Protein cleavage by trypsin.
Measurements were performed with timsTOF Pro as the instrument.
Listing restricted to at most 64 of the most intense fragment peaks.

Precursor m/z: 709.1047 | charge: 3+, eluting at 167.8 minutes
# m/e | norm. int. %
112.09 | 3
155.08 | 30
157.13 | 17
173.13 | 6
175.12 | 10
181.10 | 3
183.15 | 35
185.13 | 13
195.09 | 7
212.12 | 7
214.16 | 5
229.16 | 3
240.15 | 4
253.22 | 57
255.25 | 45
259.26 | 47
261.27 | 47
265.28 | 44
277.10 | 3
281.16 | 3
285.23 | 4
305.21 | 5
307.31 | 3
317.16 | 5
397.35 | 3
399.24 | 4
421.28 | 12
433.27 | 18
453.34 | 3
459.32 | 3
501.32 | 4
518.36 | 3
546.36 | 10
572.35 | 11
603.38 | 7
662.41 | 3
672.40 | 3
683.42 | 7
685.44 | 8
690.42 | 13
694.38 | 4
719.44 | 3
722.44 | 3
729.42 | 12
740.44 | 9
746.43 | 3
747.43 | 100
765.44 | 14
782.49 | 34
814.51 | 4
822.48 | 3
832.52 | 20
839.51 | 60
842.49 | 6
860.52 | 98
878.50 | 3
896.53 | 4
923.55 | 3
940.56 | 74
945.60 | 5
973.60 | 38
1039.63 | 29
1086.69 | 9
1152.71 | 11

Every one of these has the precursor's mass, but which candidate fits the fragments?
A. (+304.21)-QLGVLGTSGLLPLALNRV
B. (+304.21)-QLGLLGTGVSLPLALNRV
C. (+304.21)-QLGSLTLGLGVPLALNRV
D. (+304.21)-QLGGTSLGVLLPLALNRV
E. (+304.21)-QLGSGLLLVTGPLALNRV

Answer: E
Totals of matched b and y ions: 9 for A, 7 for B, 8 for C, 7 for D and 16 for E.

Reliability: 99%
Annotated peaks:
internal GP: 155.08
b1: 433.27
y4: 501.32
a2: 518.36
b2: 546.36
y5: 572.35
b3: 603.38
a4: 662.41
b4-H2O: 672.40
y6: 685.44
b4: 690.42
a5: 719.44
b5-H2O: 729.42
b5: 747.43
y7: 782.49
y8-NH3: 822.48
a6: 832.52
y8: 839.51
b6: 860.52
y9: 940.56
a7: 945.60
b7: 973.60
y10: 1039.63
b8: 1086.69
y11: 1152.71